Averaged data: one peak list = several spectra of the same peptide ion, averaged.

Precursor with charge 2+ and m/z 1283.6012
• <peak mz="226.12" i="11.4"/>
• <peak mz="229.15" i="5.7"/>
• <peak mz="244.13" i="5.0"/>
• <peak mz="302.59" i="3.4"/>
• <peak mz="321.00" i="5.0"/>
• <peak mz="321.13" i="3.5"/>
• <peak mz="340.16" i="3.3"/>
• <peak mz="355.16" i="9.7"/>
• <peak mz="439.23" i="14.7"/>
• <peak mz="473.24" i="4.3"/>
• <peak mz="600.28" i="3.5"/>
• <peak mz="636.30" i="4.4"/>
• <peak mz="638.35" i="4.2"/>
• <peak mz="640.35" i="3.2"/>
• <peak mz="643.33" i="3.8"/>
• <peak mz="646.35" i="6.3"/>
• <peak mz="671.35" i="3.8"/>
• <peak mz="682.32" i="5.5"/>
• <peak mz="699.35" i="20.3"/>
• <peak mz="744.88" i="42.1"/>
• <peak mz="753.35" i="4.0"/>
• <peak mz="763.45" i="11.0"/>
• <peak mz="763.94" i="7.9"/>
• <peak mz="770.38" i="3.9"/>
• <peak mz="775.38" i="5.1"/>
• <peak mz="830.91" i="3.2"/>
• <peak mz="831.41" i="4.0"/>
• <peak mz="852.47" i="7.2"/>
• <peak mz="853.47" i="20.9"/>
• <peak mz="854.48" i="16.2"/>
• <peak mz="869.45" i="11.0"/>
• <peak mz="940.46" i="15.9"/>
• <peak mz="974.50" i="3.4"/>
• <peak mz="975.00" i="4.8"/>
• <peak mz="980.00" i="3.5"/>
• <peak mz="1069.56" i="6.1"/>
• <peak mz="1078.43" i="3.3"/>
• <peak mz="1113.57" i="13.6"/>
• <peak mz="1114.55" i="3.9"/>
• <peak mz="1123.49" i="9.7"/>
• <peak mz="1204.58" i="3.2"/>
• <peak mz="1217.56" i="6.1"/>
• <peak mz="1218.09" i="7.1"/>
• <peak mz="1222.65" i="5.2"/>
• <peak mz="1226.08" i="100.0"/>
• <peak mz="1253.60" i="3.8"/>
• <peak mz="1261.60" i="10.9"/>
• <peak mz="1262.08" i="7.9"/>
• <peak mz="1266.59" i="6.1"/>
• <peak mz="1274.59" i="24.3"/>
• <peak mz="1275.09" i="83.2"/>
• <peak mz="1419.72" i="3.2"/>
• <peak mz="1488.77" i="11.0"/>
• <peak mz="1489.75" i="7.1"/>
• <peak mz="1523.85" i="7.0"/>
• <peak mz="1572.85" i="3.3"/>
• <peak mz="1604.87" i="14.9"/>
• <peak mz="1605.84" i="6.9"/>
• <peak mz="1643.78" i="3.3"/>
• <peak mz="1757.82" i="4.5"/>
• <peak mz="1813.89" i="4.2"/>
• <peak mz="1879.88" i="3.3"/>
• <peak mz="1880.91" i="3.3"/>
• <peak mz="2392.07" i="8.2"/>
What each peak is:
m/z 646.35: y5
m/z 775.38: y6
m/z 1488.77: y12
m/z 744.88: y12^2
m/z 830.91: y14^2
m/z 980.00: y17^2
m/z 1226.08: y22^2
m/z 1078.43: b11
m/z 2392.07: b22
m/z 1643.78: y14-17
m/z 1757.82: y15-17
m/z 1217.56: y22-17^2
m/z 1123.49: b21-17^2
m/z 1274.59: prec-18^2
m/z 1275.09: prec-17^2
m/z 831.41: y14^2+i
Proposed peptide: N[Deamidated]GYNSAALNGDMNQALREQTLER 90%
Modified residues: deamidation on N1
Elemental formula: C104H168N34O40S
Calculated monoisotopic mass: 2565.1878 Da
Source protein: ATP-dependent RNA helicase DeaD (deaD, P0A9P6)
Location: 268-290
Organism: Escherichia coli

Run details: The sample originates from Escherichia coli. Frag. method: HCD.